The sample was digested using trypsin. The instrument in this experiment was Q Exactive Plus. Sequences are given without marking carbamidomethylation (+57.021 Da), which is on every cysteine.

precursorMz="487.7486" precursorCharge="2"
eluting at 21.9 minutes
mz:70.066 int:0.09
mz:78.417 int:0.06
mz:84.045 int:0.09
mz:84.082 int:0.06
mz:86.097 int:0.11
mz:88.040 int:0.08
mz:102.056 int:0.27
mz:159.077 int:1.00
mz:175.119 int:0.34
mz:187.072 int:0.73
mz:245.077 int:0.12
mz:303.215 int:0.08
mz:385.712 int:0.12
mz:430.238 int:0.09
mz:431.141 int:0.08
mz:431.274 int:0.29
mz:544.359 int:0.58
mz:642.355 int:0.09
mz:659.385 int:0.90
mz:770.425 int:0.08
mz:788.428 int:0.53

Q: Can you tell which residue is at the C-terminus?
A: R, arginine.

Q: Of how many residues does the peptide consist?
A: A total of 8 residues.

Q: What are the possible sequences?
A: DAEDLQKR
P(correct): 99%

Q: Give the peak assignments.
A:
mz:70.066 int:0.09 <n/a>
mz:78.417 int:0.06 <n/a>
mz:84.045 int:0.09 <Imm-E-H2O>
mz:84.082 int:0.06 <Imm-K-NH3>
mz:86.097 int:0.11 <Imm-L/I>
mz:88.040 int:0.08 <a1>
mz:102.056 int:0.27 <Imm-E>
mz:159.077 int:1.00 <a2>
mz:175.119 int:0.34 <y1>
mz:187.072 int:0.73 <b2>
mz:245.077 int:0.12 <int ED>
mz:303.215 int:0.08 <y2>
mz:385.712 int:0.12 <y6-H2O++>
mz:430.238 int:0.09 <y7++>
mz:431.141 int:0.08 <b4>
mz:431.274 int:0.29 <y3>
mz:544.359 int:0.58 <y4>
mz:642.355 int:0.09 <y5-NH3>
mz:659.385 int:0.90 <y5>
mz:770.425 int:0.08 <y6-H2O>
mz:788.428 int:0.53 <y6>

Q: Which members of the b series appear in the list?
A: b2 and b4.

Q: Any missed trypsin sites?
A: 1 found, after K7.

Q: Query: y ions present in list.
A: y1, y2, y3, y4, y5, y6 and y7.

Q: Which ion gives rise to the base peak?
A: The annotation at m/z 159.077 is a2, which stands for the first 2 residues (DA), charge 1+, minus CO.